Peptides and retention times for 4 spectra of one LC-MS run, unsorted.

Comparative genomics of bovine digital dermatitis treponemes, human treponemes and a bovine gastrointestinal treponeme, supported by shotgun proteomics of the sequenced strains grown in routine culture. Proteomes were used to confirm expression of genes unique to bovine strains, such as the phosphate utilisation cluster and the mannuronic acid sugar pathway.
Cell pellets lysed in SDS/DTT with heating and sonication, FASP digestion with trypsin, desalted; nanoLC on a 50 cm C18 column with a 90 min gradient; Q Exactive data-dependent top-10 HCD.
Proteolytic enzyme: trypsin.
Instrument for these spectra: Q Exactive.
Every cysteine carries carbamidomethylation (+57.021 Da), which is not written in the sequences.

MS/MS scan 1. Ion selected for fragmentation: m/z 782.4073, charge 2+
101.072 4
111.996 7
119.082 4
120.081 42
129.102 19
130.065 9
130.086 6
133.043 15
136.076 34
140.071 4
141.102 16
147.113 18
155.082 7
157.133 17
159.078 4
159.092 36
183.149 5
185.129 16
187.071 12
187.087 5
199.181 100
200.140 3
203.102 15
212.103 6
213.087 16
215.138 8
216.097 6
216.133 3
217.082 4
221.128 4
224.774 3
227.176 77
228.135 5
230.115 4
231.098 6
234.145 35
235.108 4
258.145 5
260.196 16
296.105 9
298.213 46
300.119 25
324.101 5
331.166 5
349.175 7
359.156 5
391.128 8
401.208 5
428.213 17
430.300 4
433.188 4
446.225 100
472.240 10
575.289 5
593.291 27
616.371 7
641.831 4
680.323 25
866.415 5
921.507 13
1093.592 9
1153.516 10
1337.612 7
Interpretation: IIALTDAWSFPDSK, probability 99%
Fragment matches: imm. F (120.081), y1-H2O (129.102), y1-NH3 (130.086), y1 (147.113), internal-IA-CO (157.133), internal-DA-CO (159.078), imm. W (159.092), internal-IA (185.129), internal-DA (187.071), a2 (199.181), internal-PD (213.087), internal-LT (215.138), y2-H2O (216.133), internal-TD (217.082), b2 (227.176), y2 (234.145), internal-SF (235.108), b3 (298.213), internal-PDS (300.119), y3-H2O (331.166), y3 (349.175), y4-H2O (428.213), y4 (446.225), y5-H2O (575.289), y5 (593.291), y6 (680.323), y7 (866.415), y10 (1153.516)
Recorded at 62.7 min

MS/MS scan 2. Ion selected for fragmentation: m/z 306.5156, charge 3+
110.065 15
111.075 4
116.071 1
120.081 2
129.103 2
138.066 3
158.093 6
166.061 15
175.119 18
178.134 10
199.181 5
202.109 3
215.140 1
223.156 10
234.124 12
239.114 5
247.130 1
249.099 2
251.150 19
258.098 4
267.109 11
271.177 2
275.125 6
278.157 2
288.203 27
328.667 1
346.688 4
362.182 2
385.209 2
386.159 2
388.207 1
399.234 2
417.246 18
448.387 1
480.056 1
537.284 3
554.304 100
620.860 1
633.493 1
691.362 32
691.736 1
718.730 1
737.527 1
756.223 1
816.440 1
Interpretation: LLHHELR, probability 99%
Fragment matches: y1-NH3 (158.093), y1 (175.119), a2 (199.181), internal-HE-CO (239.114), internal-HH-CO (247.130), internal-HE-H2O (249.099), b4^2 (251.150), internal-HE (267.109), y2-NH3 (271.177), internal-HH (275.125), y2 (288.203), internal-LHH (388.207), y3-H2O (399.234), y3 (417.246), y4 (554.304), y5 (691.362)
Recorded at 29.1 min

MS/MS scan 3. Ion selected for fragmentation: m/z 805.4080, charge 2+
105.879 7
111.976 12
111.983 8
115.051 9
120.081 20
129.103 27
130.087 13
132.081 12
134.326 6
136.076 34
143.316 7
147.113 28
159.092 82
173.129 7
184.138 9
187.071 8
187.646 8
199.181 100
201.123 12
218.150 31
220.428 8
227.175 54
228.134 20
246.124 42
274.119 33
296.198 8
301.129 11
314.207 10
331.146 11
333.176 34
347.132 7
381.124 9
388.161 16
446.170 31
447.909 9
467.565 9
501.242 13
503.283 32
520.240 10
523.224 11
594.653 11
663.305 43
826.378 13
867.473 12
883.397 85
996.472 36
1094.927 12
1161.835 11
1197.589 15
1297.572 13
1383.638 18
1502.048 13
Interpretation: ILSWNLGYCGLDAK, probability 99%
Fragment matches: y1-H2O (129.103), y1-NH3 (130.087), imm. Y (136.076), y1 (147.113), imm. W (159.092), internal-DA (187.071), a2 (199.181), y2-NH3 (201.123), y2 (218.150), b2 (227.175), internal-NL (228.134), internal-SW-CO (246.124), internal-SW (274.119), b3-H2O (296.198), internal-WN (301.129), b3 (314.207), internal-CGL (331.146), y3 (333.176), internal-GYC (381.124), internal-SWN (388.161), internal-CGLD (446.170), internal-LSWN (501.242), y5 (503.283), y7 (826.378), y8 (883.397), y12 (1383.638)
Recorded at 58.8 min

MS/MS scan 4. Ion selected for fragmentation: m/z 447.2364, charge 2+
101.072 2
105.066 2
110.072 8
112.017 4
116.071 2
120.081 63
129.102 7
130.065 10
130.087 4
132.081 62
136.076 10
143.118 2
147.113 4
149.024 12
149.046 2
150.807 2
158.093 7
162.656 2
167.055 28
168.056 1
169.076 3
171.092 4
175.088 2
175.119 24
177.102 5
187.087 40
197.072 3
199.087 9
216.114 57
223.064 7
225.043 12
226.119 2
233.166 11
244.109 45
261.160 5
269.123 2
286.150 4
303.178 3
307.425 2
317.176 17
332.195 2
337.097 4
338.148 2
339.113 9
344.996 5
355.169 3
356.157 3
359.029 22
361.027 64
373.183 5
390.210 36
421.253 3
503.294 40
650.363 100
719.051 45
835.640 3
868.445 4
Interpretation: GWFLSQR, probability 99%
Fragment matches: imm. Q (101.072), imm. F (120.081), y1-NH3 (158.093), y1 (175.119), a2 (216.114), internal-FL-CO (233.166), b2 (244.109), internal-FL (261.160), y2-NH3 (286.150), y2 (303.178), y3-NH3 (373.183), y3 (390.210), y4 (503.294), y5 (650.363)
Recorded at 45.1 min